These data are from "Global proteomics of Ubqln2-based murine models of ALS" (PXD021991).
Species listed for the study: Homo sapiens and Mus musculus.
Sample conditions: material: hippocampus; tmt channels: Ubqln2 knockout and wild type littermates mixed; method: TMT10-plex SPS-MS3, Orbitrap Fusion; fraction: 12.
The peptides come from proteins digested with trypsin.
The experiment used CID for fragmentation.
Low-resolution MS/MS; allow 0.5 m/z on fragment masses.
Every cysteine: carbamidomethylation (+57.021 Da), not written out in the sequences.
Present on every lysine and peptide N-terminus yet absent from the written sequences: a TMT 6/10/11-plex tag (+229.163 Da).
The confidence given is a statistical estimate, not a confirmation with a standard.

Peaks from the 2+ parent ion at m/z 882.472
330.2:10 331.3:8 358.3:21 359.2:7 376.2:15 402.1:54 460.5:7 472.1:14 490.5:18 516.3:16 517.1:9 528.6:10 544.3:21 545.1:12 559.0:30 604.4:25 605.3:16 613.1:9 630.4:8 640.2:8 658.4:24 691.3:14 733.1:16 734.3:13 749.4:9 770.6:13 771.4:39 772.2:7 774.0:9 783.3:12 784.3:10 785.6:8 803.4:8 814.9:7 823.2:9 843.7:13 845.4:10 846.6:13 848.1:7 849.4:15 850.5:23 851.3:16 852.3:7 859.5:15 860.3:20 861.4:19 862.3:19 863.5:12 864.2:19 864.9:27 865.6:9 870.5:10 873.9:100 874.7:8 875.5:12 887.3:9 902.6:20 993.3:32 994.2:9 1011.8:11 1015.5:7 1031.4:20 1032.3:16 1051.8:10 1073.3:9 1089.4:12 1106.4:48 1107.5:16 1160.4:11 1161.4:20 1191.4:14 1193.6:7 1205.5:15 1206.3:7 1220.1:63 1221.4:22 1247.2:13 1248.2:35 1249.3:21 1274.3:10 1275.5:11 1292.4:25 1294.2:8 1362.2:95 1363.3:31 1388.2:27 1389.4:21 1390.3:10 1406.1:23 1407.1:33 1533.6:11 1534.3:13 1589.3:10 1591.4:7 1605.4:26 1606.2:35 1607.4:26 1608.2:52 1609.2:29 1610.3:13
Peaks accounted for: 330.2 [a1], 376.2 [y1], 472.1 [b2], 559.0 [b3], 604.4 [y3], 640.2 [b4-18], 658.4 [b4], 733.1 [y4], 771.4 [b5], 772.2 [b5 M+1], 993.3 [y6], 994.2 [y6 M+1], 1031.4 [b7], 1032.3 [b7 M+1], 1089.4 [y7-17], 1106.4 [y7], 1107.5 [y7 M+1], 1160.4 [b8], 1205.5 [y8], 1206.3 [y8 M+1], 1274.3 [b9], 1275.5 [y9-17], 1292.4 [y9]
ID: QNSVLMEENNK
ID confidence: 0.99
Close rivals: none
Explained intensity: 23%
Bond coverage: 8 of 10
From protein: Huntingtin-associated protein 1 (Hap1, O35668)
Residues: 173-183